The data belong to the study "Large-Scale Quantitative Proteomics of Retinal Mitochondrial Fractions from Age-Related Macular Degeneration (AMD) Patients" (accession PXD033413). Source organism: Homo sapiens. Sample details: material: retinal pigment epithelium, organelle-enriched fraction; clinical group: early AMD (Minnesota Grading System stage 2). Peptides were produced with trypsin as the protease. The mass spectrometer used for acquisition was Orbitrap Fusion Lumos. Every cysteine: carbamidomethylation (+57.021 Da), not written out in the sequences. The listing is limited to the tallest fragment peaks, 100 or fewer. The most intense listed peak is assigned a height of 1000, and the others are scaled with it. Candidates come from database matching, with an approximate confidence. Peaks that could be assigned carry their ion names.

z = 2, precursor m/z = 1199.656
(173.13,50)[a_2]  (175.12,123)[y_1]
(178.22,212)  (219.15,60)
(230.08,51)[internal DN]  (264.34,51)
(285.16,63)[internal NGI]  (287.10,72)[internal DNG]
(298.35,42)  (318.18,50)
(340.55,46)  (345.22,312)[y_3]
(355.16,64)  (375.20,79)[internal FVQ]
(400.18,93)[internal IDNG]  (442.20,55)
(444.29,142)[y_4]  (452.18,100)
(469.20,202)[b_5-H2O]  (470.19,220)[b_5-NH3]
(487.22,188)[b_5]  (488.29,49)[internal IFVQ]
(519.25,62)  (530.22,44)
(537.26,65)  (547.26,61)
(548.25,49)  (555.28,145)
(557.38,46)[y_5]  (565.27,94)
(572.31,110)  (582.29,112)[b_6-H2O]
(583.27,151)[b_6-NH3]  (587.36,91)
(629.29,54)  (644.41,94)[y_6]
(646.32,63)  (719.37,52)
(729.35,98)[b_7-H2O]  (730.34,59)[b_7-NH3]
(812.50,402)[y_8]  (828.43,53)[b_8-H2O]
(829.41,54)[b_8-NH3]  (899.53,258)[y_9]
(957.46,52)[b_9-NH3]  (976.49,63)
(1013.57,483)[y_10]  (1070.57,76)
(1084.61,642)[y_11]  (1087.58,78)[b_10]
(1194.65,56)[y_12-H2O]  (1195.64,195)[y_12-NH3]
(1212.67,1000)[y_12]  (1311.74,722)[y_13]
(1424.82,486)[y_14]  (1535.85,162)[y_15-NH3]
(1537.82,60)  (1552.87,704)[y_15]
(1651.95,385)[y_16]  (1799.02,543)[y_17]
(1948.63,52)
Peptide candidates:
1) SIDNGIFVQLVQANSPASLVGLR | very high, 99%
Mods: none
Explained intensity: 82%
Bonds covered: 16 of 22
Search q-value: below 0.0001
Source protein: Syntenin-1 (SDCBP, O00560)
Protein's organism: Homo sapiens
Neutral mass: 2397.297 Da